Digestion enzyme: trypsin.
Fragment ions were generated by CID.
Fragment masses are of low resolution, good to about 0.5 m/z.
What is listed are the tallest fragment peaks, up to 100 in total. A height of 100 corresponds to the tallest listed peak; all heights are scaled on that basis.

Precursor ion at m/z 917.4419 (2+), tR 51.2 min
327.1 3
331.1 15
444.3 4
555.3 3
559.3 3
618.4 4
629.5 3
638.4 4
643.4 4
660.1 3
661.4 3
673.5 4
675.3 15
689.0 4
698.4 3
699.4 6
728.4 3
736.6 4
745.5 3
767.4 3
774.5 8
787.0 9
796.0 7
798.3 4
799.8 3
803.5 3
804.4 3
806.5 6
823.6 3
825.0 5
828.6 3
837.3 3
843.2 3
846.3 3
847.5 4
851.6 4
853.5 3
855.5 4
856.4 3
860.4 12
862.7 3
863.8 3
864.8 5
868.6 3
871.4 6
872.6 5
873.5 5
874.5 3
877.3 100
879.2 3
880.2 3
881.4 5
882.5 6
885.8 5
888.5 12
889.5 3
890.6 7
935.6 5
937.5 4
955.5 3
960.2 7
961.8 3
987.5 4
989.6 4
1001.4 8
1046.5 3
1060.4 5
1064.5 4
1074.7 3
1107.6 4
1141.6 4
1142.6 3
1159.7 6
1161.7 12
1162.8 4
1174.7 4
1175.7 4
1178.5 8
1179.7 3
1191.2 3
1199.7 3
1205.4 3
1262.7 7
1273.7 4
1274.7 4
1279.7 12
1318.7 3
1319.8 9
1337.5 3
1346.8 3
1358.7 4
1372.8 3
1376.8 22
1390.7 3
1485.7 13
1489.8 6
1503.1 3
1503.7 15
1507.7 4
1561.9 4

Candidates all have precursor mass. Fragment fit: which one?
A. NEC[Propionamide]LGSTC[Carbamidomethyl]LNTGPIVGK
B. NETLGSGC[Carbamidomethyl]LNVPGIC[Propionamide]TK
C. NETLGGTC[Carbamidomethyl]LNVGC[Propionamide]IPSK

Which one? C, NETLGGTC[Carbamidomethyl]LNVGC[Propionamide]IPSK.

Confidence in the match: probable
Interpreted peaks: 1376.8 y_13+ | 331.1 y_3+ | 675.3 y_6+ | 1503.7 b_14+ | 1485.7 b_14-H2O+ | 888.5 y_8+ | 1161.7 y_10+ | 860.4 y_16++ | 787.0 y_15-H2O++ | 1319.8 y_12+ | 774.5 y_7+ | 1262.7 y_11+ | 1489.8 y_14+ | 1159.7 b_11+ | 1060.4 b_10+ | 1141.6 b_11-H2O+ | 1162.8 y_10+ isotope | 673.5 b_7+ | 444.3 y_4+ | 618.4 y_5+ | 1358.7 y_13-H2O+ | 327.1 b_3-H2O+ | 555.3 b_6-NH3+ | 1390.7 b_13+ | 1199.7 b_12-NH3+ | 889.5 y_8+ isotope